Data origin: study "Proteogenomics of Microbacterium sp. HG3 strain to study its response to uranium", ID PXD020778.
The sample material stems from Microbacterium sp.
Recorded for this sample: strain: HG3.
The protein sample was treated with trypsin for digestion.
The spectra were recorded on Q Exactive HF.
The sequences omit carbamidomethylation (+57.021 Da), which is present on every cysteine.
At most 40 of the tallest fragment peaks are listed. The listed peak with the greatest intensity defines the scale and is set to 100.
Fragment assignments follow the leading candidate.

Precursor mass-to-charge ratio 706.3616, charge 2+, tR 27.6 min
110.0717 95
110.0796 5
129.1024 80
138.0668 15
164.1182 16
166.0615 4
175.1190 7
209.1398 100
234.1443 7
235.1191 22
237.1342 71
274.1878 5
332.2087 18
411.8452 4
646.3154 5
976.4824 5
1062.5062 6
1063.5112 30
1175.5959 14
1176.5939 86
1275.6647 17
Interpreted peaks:
175.1190,y1 +R
646.3154,y6
1062.5062,y10
1175.5959,y11 +I
237.1342,b2 +HV
332.2087,b3-H2O
209.1398,a2
110.0717,immonium H
Putative peptide: HVISSLEAEEAAR
Confidence in the match: 90%
Calculated mass: 1410.7103 Da
Error: -1.2 ppm
Bonds covered: 4 of 12
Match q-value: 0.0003
Order not fixed by the main ion series: H1-V2, S4-E7, A8-A12